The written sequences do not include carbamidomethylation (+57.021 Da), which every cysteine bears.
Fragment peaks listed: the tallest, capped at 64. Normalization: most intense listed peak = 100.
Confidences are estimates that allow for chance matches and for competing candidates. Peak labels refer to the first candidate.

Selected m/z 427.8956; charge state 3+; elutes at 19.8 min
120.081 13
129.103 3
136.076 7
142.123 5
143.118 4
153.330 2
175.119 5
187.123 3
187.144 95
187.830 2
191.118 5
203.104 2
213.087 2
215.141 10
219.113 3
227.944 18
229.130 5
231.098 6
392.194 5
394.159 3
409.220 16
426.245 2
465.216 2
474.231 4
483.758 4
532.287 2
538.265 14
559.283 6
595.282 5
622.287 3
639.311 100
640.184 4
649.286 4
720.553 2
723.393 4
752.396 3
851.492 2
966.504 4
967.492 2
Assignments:
723.39,y7
851.49,y8 +K
426.25,y8(2+)
966.50,y9 +N[+0.9840]
483.76,y9(2+)
532.29,y10(2+) +P
219.11,b2 +FA
559.28,b5 +PN[+0.9840]K
129.10,y1-H2O
191.12,a2
120.08,immonium F
Candidate: FAPN[+0.9840]KSTTSISK
Assignment confidence: 65%
Measured neutral mass: 1280.665 Da

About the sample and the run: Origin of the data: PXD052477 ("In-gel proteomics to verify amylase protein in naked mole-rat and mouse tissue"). The study covers Mus musculus and Heterocephalus glaber. Recorded for this sample: extract: in-gel tryptic digest. Digested with trypsin. Fragmentation was carried out by HCD, with Orbitrap Exploris 480 as the instrument.